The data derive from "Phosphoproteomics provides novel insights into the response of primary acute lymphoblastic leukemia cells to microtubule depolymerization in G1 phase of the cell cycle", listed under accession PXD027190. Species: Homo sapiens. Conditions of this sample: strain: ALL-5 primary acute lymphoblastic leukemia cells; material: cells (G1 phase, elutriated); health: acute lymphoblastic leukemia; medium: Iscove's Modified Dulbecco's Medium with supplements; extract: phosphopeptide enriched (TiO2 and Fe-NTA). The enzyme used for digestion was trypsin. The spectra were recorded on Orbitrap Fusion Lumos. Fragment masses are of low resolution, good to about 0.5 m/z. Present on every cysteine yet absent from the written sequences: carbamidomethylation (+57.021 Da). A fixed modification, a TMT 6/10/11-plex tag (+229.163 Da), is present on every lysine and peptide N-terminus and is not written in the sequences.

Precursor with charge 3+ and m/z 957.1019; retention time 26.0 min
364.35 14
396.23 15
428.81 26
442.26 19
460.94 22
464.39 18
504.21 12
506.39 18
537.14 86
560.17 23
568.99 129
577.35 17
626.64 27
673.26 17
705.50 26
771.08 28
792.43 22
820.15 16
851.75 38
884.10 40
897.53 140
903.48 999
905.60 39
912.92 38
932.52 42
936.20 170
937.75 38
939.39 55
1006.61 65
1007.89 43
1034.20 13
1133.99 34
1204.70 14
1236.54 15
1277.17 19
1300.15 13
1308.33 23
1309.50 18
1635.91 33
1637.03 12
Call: AYLQSITPQGYS(ph)DSEERESM(ox)PR, 75% or AYLQSITPQGYSDS(ph)EERESM(ox)PR, 10% or AYLQSITPQGY(ph)SDSEERESM(ox)PR, 5%
These differ only in where the modification sits.
Protein's organism: Homo sapiens
Precursor neutral mass: 2868.284 Da
Labelled peaks under the best match:
364.35 14 unassigned
396.23 15 unassigned
428.81 26 unassigned
442.26 19 unassigned
460.94 22 y7²⁺
464.39 18 unassigned
504.21 12 unassigned
506.39 18 unassigned
537.14 86 unassigned
560.17 23 unassigned
568.99 129 y9²⁺
577.35 17 unassigned
626.64 27 y10²⁺
673.26 17 unassigned
705.50 26 b4
771.08 28 y13-H3PO4²⁺
792.43 22 b5
820.15 16 unassigned
851.75 38 unassigned
884.10 40 unassigned
897.53 140 unassigned
903.48 999 y7-NH3
905.60 39 b6
912.92 38 unassigned
932.52 42 y15²⁺
936.20 170 unassigned
937.75 38 unassigned
939.39 55 unassigned
1006.61 65 b7
1007.89 43 unassigned
1034.20 13 unassigned
1133.99 34 b18-H3PO4²⁺
1204.70 14 unassigned
1236.54 15 unassigned
1277.17 19 unassigned
1300.15 13 unassigned
1308.33 23 unassigned
1309.50 18 unassigned
1635.91 33 b13-H3PO4
1637.03 12 b13-H3PO4 13C